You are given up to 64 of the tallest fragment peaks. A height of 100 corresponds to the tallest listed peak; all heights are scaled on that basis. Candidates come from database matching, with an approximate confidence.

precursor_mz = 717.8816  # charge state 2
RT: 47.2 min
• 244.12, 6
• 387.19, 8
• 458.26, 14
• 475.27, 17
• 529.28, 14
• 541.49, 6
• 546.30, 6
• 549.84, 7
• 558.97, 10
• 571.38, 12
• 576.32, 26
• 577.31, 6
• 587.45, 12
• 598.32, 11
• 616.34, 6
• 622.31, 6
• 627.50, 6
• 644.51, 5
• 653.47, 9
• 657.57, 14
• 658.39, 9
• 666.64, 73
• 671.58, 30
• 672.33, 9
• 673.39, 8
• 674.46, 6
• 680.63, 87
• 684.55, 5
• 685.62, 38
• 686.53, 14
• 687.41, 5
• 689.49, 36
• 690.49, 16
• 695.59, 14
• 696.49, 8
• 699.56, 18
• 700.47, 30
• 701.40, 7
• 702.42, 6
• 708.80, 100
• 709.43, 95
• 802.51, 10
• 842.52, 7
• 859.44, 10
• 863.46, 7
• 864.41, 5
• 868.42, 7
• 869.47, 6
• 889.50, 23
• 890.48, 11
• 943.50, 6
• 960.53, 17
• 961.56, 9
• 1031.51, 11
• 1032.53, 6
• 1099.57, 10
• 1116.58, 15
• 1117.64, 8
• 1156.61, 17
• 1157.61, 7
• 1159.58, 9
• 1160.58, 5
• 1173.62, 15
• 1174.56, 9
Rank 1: QFQAASLLTRGWG (very high)
Elemental formula: C65H99N19O18
Calculated mass: 1433.7415 Da
Error: +4.9 ppm
Share of listed intensity explained: 53%
Backbone bonds with an ion: 9 of 12
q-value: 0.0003
Observed mass: 1433.749 Da
Specificity: one end was not made by the enzyme
Residues whose order the peaks leave open: Q1-F2, T9-R10
Annotated peaks:
708.80 → precursor-H2O++
680.63 → b12++
689.49 → y6+
576.32 → y5+
889.50 → y8+
960.53 → y9+ or b9+
1156.61 → b11-NH3+
475.27 → y4+ or b4+
690.49 → y6+ iso1
1116.58 → b10+
1173.62 → b11+
529.28 → b5-NH3+
458.26 → b4-NH3+ or y4-NH3+
587.45 → b11++
1031.51 → y10+
890.48 → y8+ iso1
859.44 → b8+
1099.57 → b10-NH3+
558.97 → b10++
802.51 → y7+
1159.58 → y11+
1174.56 → b11+ iso1
387.19 → b3-NH3+
1117.64 → b10+ iso1
1157.61 → b11-NH3+ iso1
842.52 → b8-NH3+
616.34 → b6-NH3+
577.31 → y5+ iso1
546.30 → b5+
1032.53 → y10+ iso1
244.12 → y2-H2O+
1160.58 → y11+ iso1

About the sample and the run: The fragmentation method was CID, and the measurements were made on Orbitrap Fusion ETD. Expect fragment mass errors of up to 0.5 m/z. Sample: chemically synthesised peptides.